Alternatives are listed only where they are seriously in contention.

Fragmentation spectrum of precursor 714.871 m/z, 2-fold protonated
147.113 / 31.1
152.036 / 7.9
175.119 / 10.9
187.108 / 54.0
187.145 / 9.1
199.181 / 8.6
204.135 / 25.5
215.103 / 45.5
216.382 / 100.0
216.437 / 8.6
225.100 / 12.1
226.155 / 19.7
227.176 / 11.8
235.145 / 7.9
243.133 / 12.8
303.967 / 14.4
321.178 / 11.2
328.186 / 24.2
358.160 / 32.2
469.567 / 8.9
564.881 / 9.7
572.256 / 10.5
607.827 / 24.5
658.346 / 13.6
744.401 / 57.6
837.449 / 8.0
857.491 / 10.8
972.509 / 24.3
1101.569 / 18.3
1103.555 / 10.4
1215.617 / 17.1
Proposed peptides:
1. DVLEDIPKWEGK (high)
PTMs: none; Formula: C65H101N15O21; Theoretical neutral mass: 1427.7296 Da; Matched intensity: 59%; Protein: Microtubule-associated protein (MAP2, F1MEW3); Residues: 461-472; Protein's organism: Bos taurus
Annotation:
147.113 / 31.1 <y1>
152.036 / 7.9 <?>
175.119 / 10.9 <?>
187.108 / 54.0 <a2>
187.145 / 9.1 <?>
199.181 / 8.6 <?>
204.135 / 25.5 <y2>
215.103 / 45.5 <b2>
216.382 / 100.0 <?>
216.437 / 8.6 <?>
225.100 / 12.1 <?>
226.155 / 19.7 <int PK>
227.176 / 11.8 <?>
235.145 / 7.9 <?>
243.133 / 12.8 <int LE>
303.967 / 14.4 <?>
321.178 / 11.2 <?>
328.186 / 24.2 <b3>
358.160 / 32.2 <int LED>
469.567 / 8.9 <?>
564.881 / 9.7 <?>
572.256 / 10.5 <b5>
607.827 / 24.5 <y10²⁺>
658.346 / 13.6 <?>
744.401 / 57.6 <y6>
837.449 / 8.0 <?>
857.491 / 10.8 <y7>
972.509 / 24.3 <y8>
1101.569 / 18.3 <y9>
1103.555 / 10.4 <?>
1215.617 / 17.1 <?>

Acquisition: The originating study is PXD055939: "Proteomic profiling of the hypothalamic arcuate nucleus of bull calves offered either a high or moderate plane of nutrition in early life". The material is from Bos taurus. Sample conditions: material: hypothalamic arcuate nucleus. Cleavage enzyme: trypsin. Fragmentation was carried out by HCD, with Q Exactive HF as the instrument.